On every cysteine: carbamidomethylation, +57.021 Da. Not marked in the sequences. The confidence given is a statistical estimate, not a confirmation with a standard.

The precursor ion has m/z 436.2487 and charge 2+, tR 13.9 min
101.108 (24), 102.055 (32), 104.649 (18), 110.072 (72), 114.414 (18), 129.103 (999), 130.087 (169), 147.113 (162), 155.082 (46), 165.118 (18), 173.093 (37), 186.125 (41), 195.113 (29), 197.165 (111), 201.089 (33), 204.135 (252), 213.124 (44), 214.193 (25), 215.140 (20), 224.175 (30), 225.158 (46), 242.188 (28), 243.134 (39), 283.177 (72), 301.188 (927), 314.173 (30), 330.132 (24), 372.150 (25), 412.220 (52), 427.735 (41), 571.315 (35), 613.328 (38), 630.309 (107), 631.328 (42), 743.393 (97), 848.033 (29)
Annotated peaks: 147.113 -> y1, 204.135 -> y2, 301.188 -> y3, 630.309 -> y6, 743.393 -> y7, 242.188 -> b2, 571.315 -> b5, 129.103 -> y1-H2O, 130.087 -> y1-NH3, 186.125 -> y2-H2O, 283.177 -> y3-H2O, 412.220 -> y4-H2O, 224.175 -> b2-H2O, 225.158 -> b2-NH3, 213.124 -> b4-NH3++, 101.108 -> a1, 214.193 -> a2, 427.735 -> prec-NH3++, 155.082 -> internal-PG, 173.093 -> internal-EA-CO, 201.089 -> internal-EA, 215.140 -> internal-IE-CO, 243.134 -> internal-IE, 314.173 -> internal-IEA, 330.132 -> internal-EAE, 102.055 -> Imm-E
Candidate: KIEAEPGK
Posterior probability: 99%
Other candidates: none close
Chemical formula: C38H66N10O13
Calculated monoisotopic mass: 870.4811 Da
Precursor mass error: +2.0 ppm
Explained intensity: 90%
Bond coverage: 5 of 7
Observed mass: 870.483 Da

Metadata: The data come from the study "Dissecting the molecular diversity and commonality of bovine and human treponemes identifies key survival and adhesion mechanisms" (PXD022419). The sample: material: cell pellet. The protein sample was treated with trypsin for digestion. Data were collected on Q Exactive.